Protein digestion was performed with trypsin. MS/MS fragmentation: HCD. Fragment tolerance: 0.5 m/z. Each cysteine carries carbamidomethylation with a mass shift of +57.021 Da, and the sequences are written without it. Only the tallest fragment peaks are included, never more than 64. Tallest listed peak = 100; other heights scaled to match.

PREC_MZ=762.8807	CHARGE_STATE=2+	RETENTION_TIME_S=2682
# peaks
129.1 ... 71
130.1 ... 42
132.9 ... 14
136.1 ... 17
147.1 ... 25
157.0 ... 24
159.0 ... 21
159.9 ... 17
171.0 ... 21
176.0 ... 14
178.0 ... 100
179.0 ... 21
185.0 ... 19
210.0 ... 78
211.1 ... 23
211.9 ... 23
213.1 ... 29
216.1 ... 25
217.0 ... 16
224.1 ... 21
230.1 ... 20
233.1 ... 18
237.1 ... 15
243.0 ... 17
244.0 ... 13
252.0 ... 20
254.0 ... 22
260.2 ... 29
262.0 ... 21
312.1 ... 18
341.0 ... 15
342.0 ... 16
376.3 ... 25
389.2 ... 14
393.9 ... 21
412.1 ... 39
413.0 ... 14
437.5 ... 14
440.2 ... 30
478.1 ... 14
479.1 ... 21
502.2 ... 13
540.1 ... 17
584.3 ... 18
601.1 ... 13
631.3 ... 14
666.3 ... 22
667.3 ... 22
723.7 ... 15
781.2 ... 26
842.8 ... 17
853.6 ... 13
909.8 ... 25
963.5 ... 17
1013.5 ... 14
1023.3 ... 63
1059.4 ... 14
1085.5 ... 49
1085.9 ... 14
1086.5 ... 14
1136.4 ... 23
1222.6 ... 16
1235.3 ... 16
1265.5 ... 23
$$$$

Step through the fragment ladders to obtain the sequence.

The precursor sits at m/z 762.8807 with charge 2+, so the neutral mass is 1523.747 Da.

The y series is read from the C-terminus and starts from water plus a proton (19.018):
y1 147.1: +128.1 = K/Q
y2 260.2: +113.1 = L/I
y3 389.2: +129.0 = E
y4 502.2: +113.0 = L/I
y5 631.3: +129.1 = E
y(n) 1085.5: +454.2 = an unread stretch
y(n) 1222.6: +137.1 = H
From the end of the y ladder to the whole peptide (MH+): 302.2 = an unread stretch

b series, reading in from the N-terminus, initial value a proton (1.007):
b(n) 440.2: +439.2 = an unread stretch
b(n) 666.3: +226.1 = a gap that may be E + P, or L/I + L/I (this step gives no order)
b(n) 781.2: +114.9 = D
b(n) 1023.3: +242.1 = a gap that may be E + L/I, or K/Q + N (this step gives no order)
b(n) 1136.4: +113.1 = L/I
b(n) 1265.5: +129.1 = E
Gap between the last b ion and the whole peptide (MH+, less water): 241.2 = a gap that may be K/Q + L/I (this step gives no order)

b 781.2 plus y 631.3 differs from the neutral mass plus two protons by 113.3 = L/I

That gives [302.2]H[226.1]DLELEL(K/Q); these steps do not settle the rest. Mass does not tell L from I, so L stands for either.

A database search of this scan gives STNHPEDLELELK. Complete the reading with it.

302.2: STN, 302.123 by calculation
226.1: PE, 226.095 by calculation
Total: 1523.747 Da calculated, 1523.747 Da from the precursor.

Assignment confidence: confident
Fragment matches: 147.1 = y1; 260.2 = y2; 389.2 = y3; 502.2 = y4; 631.3 = y5; 1085.5 = y9; 1222.6 = y10; 440.2 = b4; 666.3 = b6; 781.2 = b7; 1023.3 = b9; 1136.4 = b10; 1265.5 = b11; 129.1 = y1-H2O; 171.0 = b2-H2O; 412.1 = a4